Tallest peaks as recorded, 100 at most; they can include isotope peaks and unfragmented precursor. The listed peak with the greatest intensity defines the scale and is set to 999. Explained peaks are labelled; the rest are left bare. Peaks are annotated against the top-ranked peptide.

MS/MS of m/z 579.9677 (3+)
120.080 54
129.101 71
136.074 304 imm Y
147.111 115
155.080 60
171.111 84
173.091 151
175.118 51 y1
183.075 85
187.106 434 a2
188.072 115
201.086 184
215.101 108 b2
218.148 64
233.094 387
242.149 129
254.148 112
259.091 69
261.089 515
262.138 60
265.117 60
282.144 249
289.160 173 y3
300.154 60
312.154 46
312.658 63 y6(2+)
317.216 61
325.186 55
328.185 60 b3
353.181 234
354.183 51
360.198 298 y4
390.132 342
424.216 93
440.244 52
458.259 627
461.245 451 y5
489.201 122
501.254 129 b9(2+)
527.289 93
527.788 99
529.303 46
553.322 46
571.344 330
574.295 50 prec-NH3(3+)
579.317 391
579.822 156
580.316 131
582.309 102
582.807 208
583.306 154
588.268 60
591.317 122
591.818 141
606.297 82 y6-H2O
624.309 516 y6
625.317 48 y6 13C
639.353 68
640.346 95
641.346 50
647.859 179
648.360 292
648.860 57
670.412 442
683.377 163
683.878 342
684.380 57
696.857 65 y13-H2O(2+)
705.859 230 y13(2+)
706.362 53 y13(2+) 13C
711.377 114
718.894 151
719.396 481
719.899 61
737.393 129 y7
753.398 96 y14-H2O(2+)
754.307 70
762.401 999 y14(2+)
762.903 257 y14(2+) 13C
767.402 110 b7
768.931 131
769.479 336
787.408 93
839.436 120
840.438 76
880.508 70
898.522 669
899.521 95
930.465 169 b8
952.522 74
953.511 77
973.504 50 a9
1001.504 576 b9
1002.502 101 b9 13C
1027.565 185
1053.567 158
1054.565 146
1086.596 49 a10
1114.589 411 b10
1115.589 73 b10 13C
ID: DVLARPDYALYTAGGR (confident)
Formula: C77H120N22O24 | Monoisotopic mass: 1736.8846 Da | Bonds covered: 10 of 15 | Precursor neutral mass: 1736.881 Da | Order not shown by the fragments: D1-V2, A4-D7

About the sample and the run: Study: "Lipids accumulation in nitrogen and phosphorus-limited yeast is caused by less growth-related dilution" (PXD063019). The study's record names Yarrowia lipolytica and Rhodotorula toruloides. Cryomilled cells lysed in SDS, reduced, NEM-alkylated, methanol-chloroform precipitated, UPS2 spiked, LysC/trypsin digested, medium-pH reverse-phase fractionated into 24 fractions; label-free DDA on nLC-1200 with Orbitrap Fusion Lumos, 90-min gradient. Conditions of this sample: strain: IFO0880; material: cells; method: label-free data-dependent acquisition, Orbitrap Fusion Lumos. Protease used: trypsin. Fragmentation method: HCD.